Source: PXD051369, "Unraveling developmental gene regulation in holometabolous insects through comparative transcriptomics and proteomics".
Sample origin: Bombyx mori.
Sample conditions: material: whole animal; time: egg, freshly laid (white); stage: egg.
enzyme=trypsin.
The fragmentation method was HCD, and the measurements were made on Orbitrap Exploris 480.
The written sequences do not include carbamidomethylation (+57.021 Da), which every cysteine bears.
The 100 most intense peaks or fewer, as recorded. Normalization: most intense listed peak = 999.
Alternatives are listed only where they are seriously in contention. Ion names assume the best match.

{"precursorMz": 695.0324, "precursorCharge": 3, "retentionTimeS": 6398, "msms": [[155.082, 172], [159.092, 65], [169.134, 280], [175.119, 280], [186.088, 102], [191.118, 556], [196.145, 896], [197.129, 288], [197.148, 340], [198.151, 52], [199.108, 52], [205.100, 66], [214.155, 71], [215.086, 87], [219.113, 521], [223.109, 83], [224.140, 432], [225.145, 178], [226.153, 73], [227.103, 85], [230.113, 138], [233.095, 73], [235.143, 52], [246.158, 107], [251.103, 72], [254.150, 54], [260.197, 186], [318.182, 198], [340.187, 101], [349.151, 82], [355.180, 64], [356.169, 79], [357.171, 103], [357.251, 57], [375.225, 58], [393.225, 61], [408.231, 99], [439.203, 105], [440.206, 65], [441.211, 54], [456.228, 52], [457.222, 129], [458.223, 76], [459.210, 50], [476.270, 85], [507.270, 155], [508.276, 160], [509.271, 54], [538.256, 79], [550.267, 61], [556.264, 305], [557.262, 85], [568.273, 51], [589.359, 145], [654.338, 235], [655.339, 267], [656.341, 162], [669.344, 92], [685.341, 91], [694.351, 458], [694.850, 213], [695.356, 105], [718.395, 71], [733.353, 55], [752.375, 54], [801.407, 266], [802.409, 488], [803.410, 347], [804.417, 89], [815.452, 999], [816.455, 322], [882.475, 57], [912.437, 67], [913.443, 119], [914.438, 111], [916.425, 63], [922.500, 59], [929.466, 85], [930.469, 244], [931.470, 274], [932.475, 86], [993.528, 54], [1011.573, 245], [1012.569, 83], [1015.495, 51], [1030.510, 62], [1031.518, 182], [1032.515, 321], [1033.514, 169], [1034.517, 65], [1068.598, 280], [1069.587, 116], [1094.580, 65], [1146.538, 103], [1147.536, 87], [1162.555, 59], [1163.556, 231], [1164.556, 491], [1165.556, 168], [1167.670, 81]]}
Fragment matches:
m/z 260.197: y2
m/z 375.225: y3
m/z 476.270: y4
m/z 589.359: y5
m/z 718.395: y6
m/z 815.452: y7
m/z 408.231: y7++
m/z 1011.573: y9
m/z 1068.598: y10
m/z 1167.670: y11
m/z 219.113: b2
m/z 318.182: b3
m/z 568.273: b5
m/z 916.425: b8
m/z 1015.495: b9
m/z 550.267: b5-H2O
m/z 191.118: a2
m/z 254.150: VGP internal
m/z 340.187: PEL internal
m/z 349.151: YGQ internal
m/z 459.210: ELTD internal
m/z 556.264: PELTD internal
m/z 669.344: PELTDI internal
m/z 557.262: PELTD internal iso1
m/z 816.455: y7 iso1
m/z 1012.569: y9 iso1
Peptide: AFVYSYGQVGPVPELTDIK
Estimated confidence: near certain, 99%
PTMs: none | Calculated mass: 2082.0674 Da | Intensity explained: 30% | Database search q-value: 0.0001 | Protein: Ommochrome-binding protein-like (A0A8R2QZG2) | Location: 159-177 | Order not fixed by the main ion series: A1-F2, Y4-S5, Y6-Q8, P11-V12, I18-K19